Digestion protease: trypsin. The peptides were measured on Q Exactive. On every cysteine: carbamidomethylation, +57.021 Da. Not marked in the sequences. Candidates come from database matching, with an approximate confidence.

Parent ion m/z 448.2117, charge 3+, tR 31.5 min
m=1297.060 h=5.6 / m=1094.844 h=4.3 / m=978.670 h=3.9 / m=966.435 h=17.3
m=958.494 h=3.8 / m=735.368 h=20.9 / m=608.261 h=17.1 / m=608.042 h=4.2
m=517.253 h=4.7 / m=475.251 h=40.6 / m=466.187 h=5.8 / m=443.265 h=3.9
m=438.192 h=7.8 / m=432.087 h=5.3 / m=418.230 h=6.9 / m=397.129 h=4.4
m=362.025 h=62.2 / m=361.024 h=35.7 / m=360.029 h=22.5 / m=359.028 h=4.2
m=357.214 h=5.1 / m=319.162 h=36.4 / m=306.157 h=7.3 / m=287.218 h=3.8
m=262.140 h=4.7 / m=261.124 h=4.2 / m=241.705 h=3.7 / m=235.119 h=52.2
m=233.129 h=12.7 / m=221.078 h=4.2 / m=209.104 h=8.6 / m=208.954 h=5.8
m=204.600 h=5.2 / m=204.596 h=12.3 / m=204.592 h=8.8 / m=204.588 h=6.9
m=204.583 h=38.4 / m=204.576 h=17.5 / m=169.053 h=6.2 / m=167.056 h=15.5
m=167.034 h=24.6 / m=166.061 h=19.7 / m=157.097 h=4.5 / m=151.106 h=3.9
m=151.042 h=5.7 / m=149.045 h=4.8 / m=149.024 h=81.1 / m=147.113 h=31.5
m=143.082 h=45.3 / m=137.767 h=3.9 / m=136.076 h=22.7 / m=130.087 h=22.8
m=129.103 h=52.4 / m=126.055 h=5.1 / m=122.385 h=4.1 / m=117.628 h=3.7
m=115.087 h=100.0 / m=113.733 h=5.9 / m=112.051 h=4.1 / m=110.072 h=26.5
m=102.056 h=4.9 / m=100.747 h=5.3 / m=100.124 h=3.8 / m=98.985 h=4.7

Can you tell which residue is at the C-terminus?
It is lysine (K).

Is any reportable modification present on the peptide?
Nope.

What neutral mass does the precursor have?
Neutral mass = 3 × (m/z − 1.00728) = 1341.613 Da.

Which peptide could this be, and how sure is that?
1. AAPHACPYGVGDK [very high]

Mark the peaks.
110.07 (immonium H), 115.09 (a2), 129.10 (y1-H2O), 130.09 (y1-NH3), 136.08 (immonium Y), 143.08 (b2), 147.11 (y1), 262.14 (y2), 306.16 (APH internal), 319.16 (y3), 418.23 (y4), 466.19 (PHAC internal), 475.25 (y5), 608.26 (b6), 735.37 (y7), 966.44 (y9)